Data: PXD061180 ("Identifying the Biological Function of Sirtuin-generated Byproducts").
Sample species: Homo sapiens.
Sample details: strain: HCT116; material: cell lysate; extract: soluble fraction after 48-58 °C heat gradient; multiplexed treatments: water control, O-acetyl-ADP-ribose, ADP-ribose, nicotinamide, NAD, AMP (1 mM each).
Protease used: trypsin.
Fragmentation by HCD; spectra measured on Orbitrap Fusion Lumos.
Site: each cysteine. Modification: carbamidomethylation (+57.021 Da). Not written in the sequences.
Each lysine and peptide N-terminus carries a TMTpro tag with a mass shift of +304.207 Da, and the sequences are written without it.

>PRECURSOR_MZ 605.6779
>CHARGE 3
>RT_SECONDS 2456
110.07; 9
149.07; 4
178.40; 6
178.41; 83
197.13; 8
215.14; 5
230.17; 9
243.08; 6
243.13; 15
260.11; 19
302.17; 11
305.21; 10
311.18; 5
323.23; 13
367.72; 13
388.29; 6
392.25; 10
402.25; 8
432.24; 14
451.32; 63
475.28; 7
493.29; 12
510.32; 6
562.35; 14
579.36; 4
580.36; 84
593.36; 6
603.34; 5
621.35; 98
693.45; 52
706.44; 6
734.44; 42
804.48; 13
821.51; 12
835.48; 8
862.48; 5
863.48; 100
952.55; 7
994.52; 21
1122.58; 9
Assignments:
451.32 y_1 +K
580.36 y_2 +E
693.45 y_3 +L
821.51 y_4 +Q
952.55 y_5 +M
392.25 b_1 +S
493.29 b_2 +T
621.35 b_3 +Q
734.44 b_4 +L
863.48 b_5 +E
994.52 b_6 +M
1122.58 b_7 +Q
562.35 y_2-H2O
804.48 y_4-NH3
402.25 y_4-H2O^2+
475.28 b_2-H2O
603.34 b_3-H2O
593.36 a_3
706.44 a_4
835.48 a_5
215.14 internal LE-CO
243.13 internal LE
260.11 internal MQ
305.21 tag ion
Possible identities: {"STQLEMQLEK": "firm"}
Calculated mass: 1814.0105 Da; Error: +0.8 ppm; Explained intensity: 76%; Cleavages seen: 9 of 9; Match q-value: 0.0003; Taxon: Homo sapiens; Observed mass: 1814.012 Da; Order not shown by the fragments: none